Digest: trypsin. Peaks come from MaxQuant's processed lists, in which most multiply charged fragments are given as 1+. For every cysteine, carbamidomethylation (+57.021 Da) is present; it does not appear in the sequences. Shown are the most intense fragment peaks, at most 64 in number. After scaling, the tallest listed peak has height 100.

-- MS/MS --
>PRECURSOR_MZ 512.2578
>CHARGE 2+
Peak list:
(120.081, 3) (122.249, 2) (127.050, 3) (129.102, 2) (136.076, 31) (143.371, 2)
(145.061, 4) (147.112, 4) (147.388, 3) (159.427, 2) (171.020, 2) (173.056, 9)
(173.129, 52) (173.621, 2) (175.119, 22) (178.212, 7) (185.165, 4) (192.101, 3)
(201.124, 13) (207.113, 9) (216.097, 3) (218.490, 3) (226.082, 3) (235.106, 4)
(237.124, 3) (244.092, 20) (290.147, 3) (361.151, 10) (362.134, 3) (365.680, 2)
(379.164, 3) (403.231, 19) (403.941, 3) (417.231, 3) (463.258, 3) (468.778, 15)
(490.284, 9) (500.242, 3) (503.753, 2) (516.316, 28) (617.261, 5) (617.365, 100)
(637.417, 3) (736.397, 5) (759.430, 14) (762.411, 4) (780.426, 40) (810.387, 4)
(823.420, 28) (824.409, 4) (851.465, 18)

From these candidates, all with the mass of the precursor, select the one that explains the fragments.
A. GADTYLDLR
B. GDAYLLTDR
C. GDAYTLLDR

C. Count the b and y ions that match: 5 for A, 7 for B and 9 for C.

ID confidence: very high, 99%
Assignments: y1 = 175.119; y2 = 290.147; y3 = 403.231; y4 = 516.316; y5 = 617.365; y6 = 780.426; y7 = 851.465; b2 = 173.056; b3 = 244.092; y6-H2O = 762.411; y7-H2O(2+) = 417.231; b3-H2O = 226.082; a2 = 145.061; a3 = 216.097; precursor-NH3(2+) = 503.753; internal AY-CO = 207.113; internal AY = 235.106; imm. Y = 136.076